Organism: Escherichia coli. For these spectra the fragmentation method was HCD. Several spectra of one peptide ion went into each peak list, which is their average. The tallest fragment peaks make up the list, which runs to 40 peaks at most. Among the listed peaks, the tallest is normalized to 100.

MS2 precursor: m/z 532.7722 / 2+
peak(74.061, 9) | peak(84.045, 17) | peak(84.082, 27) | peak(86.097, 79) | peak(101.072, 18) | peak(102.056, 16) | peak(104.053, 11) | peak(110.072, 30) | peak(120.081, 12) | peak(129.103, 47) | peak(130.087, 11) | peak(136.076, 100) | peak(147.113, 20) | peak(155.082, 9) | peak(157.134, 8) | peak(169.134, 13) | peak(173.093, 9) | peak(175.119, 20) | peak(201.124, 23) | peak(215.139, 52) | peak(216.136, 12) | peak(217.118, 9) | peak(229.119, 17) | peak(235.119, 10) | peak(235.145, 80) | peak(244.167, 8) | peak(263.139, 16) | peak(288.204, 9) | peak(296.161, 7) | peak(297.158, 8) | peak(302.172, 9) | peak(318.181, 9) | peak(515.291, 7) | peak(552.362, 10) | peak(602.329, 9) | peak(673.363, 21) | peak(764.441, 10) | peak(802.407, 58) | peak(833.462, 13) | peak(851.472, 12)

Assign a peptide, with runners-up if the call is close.
1. YVEAANELR [0.99]

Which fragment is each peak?
84.05 imm(E-H2O), 86.10 imm(L/I), 102.06 imm(E), 136.08 imm(Y), 175.12 y1, 201.12 int VE-CO, 229.12 int VE, 235.15 a2, 263.14 b2, 288.20 y2, 602.33 y5, 673.36 y6, 802.41 y7

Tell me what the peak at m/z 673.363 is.
What appears at m/z 673.363 is y6, namely the last 6 residues (AANELR), charge 1+.

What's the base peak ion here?
m/z 136.076: imm(Y), the immonium ion of tyrosine.

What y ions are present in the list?
y1, y2, y5, y6 and y7.